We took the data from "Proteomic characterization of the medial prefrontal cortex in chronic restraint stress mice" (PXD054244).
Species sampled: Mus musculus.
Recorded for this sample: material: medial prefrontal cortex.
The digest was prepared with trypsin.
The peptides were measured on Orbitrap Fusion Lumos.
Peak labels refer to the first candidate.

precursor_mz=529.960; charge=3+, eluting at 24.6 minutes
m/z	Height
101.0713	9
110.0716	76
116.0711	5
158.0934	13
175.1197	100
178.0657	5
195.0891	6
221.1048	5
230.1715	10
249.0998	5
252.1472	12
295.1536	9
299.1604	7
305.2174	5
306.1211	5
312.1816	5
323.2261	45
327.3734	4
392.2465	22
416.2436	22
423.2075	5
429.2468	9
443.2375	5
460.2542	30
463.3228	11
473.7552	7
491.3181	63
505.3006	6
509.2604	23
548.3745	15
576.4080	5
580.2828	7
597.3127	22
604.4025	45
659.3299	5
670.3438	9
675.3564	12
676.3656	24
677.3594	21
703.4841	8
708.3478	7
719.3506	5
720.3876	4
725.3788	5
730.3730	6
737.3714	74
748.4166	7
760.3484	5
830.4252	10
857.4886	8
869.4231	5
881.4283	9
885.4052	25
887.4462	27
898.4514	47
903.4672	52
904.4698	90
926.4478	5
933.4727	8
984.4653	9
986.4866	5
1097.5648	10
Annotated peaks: immonium Q (101.0713), immonium H (110.0716), y1-NH3 (158.0934), y1 (175.1197), int HG (195.0891), y5++ (299.1604), whole tag (305.2174), b1 (392.2465), y4 (460.2542), a2 (463.3228), b2 (491.3181), a3 (576.4080), y5-NH3 (580.2828), y5 (597.3127), b3 (604.4025), y6-NH3 (708.3478), y6 (725.3788), y7 (885.4052), y8 (984.4653), y9 (1097.5648)
Candidate: (tmtpro)-SVIVC(cam)QHGIDR
Reliability: 0.99
Modifications: a TMTpro tag on the N-terminus and carbamidomethylation on C5; Calculated mass: 1586.8524 Da; Matched intensity: 42%; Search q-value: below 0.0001; Source protein: Bridge-like lipid transfer protein family member 1 (Bltp1, A2AAE1); Location: 958-968; Measured neutral mass: 1586.858 Da; Order not fixed by the main ion series: G8-D10